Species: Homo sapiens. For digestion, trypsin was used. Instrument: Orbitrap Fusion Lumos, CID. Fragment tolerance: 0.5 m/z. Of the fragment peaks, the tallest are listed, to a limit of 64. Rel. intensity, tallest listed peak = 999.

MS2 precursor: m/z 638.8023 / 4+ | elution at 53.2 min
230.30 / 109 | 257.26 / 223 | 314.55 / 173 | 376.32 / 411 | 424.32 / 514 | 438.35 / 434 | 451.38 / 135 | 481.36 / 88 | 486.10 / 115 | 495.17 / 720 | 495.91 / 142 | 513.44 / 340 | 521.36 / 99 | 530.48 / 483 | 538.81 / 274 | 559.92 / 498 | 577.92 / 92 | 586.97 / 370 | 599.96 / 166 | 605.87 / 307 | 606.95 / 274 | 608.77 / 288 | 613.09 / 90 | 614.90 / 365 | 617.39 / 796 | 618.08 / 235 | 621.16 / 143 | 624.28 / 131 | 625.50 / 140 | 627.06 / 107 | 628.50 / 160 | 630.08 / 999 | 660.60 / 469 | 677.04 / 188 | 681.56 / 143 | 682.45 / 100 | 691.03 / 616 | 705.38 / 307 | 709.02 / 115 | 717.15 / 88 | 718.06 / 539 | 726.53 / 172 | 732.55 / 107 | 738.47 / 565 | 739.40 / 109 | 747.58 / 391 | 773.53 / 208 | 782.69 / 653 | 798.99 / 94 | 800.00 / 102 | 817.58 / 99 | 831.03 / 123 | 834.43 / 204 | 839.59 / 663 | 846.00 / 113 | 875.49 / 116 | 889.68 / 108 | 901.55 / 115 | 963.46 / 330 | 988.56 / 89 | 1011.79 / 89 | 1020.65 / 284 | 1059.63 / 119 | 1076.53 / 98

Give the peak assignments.
376.32 -> y1; 513.44 -> y2; 257.26 -> y2^2; 628.50 -> y3; 901.55 -> y6; 451.38 -> y6^2; 988.56 -> y7; 1059.63 -> y8; 530.48 -> y8^2; 586.97 -> y9^2; 660.60 -> y10^2; 718.06 -> y11^2; 782.69 -> y12^2; 839.59 -> y13^2; 605.87 -> y14^3; 624.28 -> b3; 681.56 -> b4; 738.47 -> b5; 875.49 -> b6; 438.35 -> b6^2; 617.39 -> b9^2; 691.03 -> b10^2; 747.58 -> b11^2; 1020.65 -> b17^2; 817.58 -> b13-H2O^2; 846.00 -> b14-H2O^2; 889.68 -> b15-H2O^2; 739.40 -> b5 M+1

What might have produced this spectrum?
(+229.16)-SC(+57.02)FGGHNEDFIASGSEDHK(+229.16)
Certainty: 99%
Runners-up: n/a